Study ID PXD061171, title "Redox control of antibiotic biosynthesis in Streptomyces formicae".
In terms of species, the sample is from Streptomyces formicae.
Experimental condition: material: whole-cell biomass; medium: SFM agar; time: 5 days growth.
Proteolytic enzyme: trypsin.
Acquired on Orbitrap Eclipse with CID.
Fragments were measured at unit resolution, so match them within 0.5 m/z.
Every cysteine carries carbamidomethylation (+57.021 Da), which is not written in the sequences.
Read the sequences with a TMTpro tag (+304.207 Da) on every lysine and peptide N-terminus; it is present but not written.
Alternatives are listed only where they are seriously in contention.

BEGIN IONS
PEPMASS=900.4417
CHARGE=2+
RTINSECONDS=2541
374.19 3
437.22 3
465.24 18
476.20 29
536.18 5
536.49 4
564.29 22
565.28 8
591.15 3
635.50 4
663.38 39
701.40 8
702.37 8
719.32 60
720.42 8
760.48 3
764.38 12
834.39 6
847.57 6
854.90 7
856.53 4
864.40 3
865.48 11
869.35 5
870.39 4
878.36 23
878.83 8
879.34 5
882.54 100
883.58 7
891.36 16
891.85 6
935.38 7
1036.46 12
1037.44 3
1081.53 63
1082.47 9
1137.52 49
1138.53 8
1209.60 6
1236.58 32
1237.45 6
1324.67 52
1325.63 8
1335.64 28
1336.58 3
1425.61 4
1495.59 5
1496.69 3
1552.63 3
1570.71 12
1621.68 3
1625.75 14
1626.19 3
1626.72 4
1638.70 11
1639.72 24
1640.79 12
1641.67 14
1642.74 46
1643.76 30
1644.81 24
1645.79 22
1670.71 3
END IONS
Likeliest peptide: CVVTTTDQDTAER (secure, 99%)
Mods: only the fixed ones; Formula: C66[13C]7H123N19[15N]2O29S; From protein: Flavodoxin reductases (Ferredoxin-NADPH reductases) family 1 (KY5_0839, A0A291Q2Z0); Position in protein: 220-232; Order taken from the database: none
Fragment matches: a1+ 437.22 | b1+ 465.24 | y4+ 476.20 | a2+ 536.18 | b2+ 564.29 | b2+ 13C 565.28 | y5+ 591.15 | a3+ 635.50 | b3+ 663.38 | y6-H2O+ 701.40 | y6-NH3+ 702.37 | y6+ 719.32 | y6+ 13C 720.42 | b4+ 764.38 | y7+ 834.39 | b5-H2O+ 847.57 | b5+ 865.48 | p-H2O++ 891.36 | y8+ 935.38 | y9+ 1036.46 | y9+ 13C 1037.44 | b7+ 1081.53 | b7+ 13C 1082.47 | y10+ 1137.52 | y10+ 13C 1138.53 | b8+ 1209.60 | y11+ 1236.58 | y11+ 13C 1237.45 | b9+ 1324.67 | b9+ 13C 1325.63 | y12+ 1335.64 | y12+ 13C 1336.58 | b10+ 1425.61 | b11+ 1496.69 | b12+ 1625.75